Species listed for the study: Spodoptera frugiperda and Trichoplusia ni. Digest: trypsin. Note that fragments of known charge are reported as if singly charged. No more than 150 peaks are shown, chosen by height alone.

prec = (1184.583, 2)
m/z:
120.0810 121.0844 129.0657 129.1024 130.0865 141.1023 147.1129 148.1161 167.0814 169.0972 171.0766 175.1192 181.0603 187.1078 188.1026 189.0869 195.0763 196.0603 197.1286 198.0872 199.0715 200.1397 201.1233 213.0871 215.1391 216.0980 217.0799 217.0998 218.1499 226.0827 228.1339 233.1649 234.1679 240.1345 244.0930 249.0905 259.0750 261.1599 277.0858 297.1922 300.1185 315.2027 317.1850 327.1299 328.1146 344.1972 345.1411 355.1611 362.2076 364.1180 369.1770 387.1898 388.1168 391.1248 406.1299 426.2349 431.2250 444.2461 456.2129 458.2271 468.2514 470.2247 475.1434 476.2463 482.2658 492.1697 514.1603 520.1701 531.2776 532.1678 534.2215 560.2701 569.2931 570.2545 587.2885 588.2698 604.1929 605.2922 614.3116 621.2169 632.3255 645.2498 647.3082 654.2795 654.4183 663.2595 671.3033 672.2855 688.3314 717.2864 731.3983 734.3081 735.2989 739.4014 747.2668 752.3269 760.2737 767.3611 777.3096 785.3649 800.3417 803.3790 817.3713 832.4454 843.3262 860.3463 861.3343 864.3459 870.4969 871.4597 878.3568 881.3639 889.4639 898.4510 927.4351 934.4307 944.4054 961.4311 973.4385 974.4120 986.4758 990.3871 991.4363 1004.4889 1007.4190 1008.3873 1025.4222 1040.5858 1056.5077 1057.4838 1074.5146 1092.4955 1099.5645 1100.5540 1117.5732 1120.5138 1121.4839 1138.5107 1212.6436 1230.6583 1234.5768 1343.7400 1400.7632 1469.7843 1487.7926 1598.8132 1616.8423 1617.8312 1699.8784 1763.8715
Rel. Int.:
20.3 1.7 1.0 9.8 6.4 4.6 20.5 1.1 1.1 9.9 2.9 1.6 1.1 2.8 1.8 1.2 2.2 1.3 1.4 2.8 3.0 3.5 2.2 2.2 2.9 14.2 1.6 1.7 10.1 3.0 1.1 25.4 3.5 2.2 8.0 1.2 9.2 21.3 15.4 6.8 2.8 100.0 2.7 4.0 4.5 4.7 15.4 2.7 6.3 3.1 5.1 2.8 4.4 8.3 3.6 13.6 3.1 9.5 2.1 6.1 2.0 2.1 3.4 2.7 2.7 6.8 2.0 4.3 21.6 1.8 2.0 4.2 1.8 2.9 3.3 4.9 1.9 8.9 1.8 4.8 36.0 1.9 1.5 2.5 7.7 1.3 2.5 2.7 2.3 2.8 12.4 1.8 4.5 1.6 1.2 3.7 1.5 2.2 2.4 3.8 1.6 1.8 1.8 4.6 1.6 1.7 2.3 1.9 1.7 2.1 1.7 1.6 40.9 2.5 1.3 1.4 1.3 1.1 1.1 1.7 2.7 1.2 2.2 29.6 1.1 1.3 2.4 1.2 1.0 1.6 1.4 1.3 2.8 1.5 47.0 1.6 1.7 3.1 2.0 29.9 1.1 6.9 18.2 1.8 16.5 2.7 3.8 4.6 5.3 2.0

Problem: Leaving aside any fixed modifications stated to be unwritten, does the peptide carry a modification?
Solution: Yes; oxidation on M6.

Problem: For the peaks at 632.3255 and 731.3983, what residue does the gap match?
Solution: The gap is 99.0728, which matches valine (V), residue mass 99.0684.

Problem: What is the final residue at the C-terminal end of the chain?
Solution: Lysine, i.e. K.

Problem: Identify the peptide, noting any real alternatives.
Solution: FLTNEM(+15.99)ESGLILDGTVTSEPAK
ID confidence: 99%

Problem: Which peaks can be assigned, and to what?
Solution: 315.2027 -> y3, 1117.5732 -> y11, 889.4639 -> y9, 632.3255 -> y6, 1230.6583 -> y12, 1004.4889 -> y10, 233.1649 -> a2, 531.2776 -> y5, 261.1599 -> b2, 147.1129 -> y1, 120.0810 -> immonium F, 1400.7632 -> y14, 1487.7926 -> y15, 345.1411 -> internal-TNE, 277.0858 -> internal-EM(+15.99), 216.0980 -> internal-TN, 426.2349 -> y4-H2O, 731.3983 -> y7, 218.1499 -> y2, 169.0972 -> internal-PA, 129.1024 -> y1-H2O, 444.2461 -> y4, 259.0750 -> internal-EM(+15.99)-H2O, 605.2922 -> b5, 244.0930 -> internal-NE, 1343.7400 -> y13, 297.1922 -> y3-H2O, 130.0865 -> y1-NH3, 362.2076 -> b3, 458.2271 -> internal-LTNE, 1699.8784 -> y17-CH4SO, 588.2698 -> b5-NH3, 344.1972 -> b3-H2O, 832.4454 -> y8, 141.1023 -> internal-PA-CO, 735.2989 -> b6-NH3, 388.1168 -> internal-EM(+15.99)E-H2O, 520.1701 -> internal-NEM(+15.99)E, 327.1299 -> internal-TNE-H2O, 1616.8423 -> y16, 752.3269 -> b6, 406.1299 -> internal-EM(+15.99)E, 200.1397 -> y2-H2O, 234.1679 -> a2 isotope, 587.2885 -> b5-H2O, 1138.5107 -> b10, 364.1180 -> internal-M(+15.99)ES, 226.0827 -> internal-NE-H2O, 199.0715 -> internal-ES-H2O, 215.1391 -> internal-LT, 171.0766 -> internal-TS-H2O, 198.0872 -> internal-TN-H2O, 387.1898 -> internal-ESGL, 1099.5645 -> y11-H2O, 476.2463 -> b4, 986.4758 -> y10-H2O, 1025.4222 -> b9, 688.3314 -> b6-CH4SO, 201.1233 -> y2-NH3, 871.4597 -> y9-H2O, 1212.6436 -> y12-H2O, 1763.8715 -> y17, 864.3459 -> b7-NH3, 614.3116 -> y6-H2O, 1469.7843 -> y15-H2O, 817.3713 -> b7-CH4SO, 188.1026 -> internal-TN-CO, 1121.4839 -> b10-NH3, 121.0844 -> immonium F isotope, 217.0998 -> internal-TN isotope, 881.3639 -> b7, 217.0799 -> internal-ES, 1100.5540 -> y11-NH3, 1074.5146 -> b10-CH4SO, 197.1286 -> internal-LT-H2O, 189.0869 -> internal-TS, 249.0905 -> internal-EM(+15.99)-CO, 961.4311 -> b9-CH4SO, 1007.4190 -> b9-H2O, 1234.5768 -> b11-NH3, 148.1161 -> y1 isotope

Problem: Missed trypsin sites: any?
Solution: No, none.

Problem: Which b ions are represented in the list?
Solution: b2, b3, b4, b5, b6, b7, b9 and b10.